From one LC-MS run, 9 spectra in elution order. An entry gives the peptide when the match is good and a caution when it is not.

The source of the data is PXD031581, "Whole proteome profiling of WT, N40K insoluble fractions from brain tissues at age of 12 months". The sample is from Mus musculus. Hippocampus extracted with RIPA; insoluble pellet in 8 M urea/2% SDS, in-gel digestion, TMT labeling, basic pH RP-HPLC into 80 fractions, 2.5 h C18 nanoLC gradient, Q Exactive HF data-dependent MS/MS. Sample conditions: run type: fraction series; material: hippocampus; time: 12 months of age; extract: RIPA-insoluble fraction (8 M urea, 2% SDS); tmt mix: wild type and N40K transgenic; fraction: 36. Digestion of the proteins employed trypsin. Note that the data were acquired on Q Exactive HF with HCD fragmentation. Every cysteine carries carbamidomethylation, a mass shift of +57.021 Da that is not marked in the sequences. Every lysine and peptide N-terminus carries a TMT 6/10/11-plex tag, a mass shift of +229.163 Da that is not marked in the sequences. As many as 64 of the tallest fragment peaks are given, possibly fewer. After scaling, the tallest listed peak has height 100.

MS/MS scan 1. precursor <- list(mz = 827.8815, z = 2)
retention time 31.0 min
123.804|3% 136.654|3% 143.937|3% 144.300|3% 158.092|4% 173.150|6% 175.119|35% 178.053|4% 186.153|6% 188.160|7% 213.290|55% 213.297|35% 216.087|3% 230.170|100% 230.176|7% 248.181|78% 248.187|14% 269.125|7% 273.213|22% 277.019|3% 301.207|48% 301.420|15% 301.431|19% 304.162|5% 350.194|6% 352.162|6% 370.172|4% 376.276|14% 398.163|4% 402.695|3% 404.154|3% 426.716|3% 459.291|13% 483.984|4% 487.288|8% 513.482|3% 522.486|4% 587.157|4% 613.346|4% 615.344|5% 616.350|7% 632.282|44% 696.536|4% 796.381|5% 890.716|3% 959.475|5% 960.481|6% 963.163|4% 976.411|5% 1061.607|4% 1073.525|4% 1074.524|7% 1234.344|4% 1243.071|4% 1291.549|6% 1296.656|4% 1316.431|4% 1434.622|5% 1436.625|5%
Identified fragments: y1-NH3 = 158.092, y1 = 175.119, tag ion = 230.170, a1 = 273.213, b1 = 301.207, y2 = 304.162, a2 = 459.291, b2 = 487.288, b3 = 615.344, y6-CH4SO = 632.282, b7 = 959.475, y10-CH4SO = 976.411, b9 = 1073.525
Potential peptides:
  AWQGTADGGM[+15.9949]MER [toss-up, 50%]
  AWQGTADGGMM[+15.9949]ER [long shot, 25%]
The fragments leave the site open.

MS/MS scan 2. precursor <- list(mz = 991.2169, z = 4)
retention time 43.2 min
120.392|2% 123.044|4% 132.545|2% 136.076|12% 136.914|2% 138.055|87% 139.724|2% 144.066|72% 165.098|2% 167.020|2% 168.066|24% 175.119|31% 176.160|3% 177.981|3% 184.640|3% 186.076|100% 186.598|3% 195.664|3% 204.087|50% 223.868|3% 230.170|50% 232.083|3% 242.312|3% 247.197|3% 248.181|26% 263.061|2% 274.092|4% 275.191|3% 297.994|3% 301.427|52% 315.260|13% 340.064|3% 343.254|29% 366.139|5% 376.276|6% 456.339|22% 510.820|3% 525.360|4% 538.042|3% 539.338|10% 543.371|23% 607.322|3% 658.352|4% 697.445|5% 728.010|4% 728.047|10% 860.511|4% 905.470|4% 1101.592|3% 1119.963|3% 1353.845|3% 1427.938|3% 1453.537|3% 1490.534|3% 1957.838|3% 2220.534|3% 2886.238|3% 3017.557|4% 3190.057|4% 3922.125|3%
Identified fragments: none made
Potential peptides: none found

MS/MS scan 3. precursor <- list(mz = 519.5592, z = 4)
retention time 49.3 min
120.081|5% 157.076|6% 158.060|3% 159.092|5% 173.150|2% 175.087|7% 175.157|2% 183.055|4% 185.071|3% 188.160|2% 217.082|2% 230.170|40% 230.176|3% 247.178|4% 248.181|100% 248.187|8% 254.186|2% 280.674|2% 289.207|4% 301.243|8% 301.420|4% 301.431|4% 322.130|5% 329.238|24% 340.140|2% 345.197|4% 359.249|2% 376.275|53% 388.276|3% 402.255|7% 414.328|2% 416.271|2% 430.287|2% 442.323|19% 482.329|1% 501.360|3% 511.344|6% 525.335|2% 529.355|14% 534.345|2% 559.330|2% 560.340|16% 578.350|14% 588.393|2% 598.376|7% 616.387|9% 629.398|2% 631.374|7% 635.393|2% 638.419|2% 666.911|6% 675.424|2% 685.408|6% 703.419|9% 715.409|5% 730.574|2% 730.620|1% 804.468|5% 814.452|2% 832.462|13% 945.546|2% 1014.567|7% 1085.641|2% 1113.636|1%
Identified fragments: none made
Potential peptides: unassigned

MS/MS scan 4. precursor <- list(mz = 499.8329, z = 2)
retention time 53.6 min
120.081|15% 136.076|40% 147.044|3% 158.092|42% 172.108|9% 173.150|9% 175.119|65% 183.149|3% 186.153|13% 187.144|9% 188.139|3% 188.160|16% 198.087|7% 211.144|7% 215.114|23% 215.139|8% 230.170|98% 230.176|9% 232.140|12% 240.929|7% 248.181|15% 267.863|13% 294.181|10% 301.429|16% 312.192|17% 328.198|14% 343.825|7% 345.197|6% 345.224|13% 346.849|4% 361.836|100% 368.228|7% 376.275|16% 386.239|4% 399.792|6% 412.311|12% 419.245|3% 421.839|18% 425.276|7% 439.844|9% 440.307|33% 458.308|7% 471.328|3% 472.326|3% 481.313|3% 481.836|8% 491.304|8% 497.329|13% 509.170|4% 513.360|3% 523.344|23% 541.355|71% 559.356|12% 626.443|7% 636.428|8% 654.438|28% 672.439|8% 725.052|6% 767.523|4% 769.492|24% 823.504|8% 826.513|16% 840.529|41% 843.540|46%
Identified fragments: none made
Potential peptides: none found

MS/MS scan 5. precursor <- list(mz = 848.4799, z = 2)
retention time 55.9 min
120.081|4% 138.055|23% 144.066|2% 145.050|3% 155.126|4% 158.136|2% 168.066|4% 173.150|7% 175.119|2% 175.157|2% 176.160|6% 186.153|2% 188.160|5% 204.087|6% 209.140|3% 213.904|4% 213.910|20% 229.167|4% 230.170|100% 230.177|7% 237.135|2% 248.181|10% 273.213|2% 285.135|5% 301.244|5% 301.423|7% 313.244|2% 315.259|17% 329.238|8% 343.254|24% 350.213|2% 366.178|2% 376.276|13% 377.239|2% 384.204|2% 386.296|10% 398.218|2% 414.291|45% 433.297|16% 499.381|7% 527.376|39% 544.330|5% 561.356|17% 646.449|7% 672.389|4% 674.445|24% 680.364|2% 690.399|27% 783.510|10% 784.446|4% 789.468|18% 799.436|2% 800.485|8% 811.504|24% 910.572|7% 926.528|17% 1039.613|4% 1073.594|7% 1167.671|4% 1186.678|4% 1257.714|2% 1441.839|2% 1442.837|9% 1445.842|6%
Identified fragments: none made
Potential peptides: unassigned

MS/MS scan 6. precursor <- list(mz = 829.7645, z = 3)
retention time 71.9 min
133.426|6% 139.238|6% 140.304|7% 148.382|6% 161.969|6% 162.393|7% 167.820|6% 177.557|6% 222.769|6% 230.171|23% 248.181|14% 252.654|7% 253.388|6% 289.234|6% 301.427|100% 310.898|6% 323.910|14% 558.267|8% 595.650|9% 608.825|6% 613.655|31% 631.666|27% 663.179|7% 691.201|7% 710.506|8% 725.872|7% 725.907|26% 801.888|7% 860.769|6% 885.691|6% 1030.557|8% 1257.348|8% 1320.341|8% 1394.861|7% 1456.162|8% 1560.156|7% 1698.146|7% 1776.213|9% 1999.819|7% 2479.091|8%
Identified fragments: none made
Potential peptides: none found

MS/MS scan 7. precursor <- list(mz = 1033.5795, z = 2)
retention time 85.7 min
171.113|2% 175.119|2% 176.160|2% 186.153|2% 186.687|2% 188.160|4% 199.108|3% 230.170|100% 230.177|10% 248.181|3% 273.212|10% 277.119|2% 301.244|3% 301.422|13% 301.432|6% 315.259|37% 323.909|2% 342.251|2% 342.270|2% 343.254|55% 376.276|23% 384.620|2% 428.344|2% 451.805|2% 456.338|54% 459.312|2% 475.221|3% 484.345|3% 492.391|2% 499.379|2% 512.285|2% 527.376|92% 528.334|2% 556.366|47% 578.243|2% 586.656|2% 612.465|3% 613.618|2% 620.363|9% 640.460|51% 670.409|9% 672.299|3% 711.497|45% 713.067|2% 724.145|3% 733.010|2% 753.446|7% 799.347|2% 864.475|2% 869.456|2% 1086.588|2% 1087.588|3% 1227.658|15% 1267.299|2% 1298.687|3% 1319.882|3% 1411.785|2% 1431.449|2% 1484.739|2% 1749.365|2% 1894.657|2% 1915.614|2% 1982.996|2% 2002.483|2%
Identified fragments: int. PT-CO = 171.113, int. PT = 199.108, tag ion = 230.170, int. FE = 277.119, a1 = 315.259, b1 = 343.254, y1 = 376.276, a2 = 428.344, b2 = 456.338, y2-CH4SO = 459.312, int. PTFE = 475.221, a3 = 499.379, b3 = 527.376, y3-CH4SO = 556.366, a4 = 612.465, y3 = 620.363, b4 = 640.460, y4-CH4SO = 670.409, b5 = 711.497
Potential peptides:
  ILALAPTFEM[+15.9949]NPM[+15.9949]K [toss-up, 50%]

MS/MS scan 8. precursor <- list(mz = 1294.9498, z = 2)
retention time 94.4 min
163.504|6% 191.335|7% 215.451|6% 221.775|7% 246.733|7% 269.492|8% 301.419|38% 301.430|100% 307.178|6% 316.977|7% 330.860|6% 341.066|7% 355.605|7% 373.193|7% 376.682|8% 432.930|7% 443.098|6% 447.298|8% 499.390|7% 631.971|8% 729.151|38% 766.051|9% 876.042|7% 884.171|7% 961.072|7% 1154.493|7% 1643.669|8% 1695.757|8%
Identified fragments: none made
Potential peptides: not identified

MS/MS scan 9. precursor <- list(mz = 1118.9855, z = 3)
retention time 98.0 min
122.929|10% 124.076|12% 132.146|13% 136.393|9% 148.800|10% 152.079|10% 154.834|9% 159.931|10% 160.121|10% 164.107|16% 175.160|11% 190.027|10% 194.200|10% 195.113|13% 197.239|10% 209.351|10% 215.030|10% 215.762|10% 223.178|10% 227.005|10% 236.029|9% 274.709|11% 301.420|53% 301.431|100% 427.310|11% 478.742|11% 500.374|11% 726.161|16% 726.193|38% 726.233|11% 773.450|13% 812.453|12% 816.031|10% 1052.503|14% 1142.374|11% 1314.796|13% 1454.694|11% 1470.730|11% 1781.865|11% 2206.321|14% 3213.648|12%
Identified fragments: none made
Potential peptides: no confident match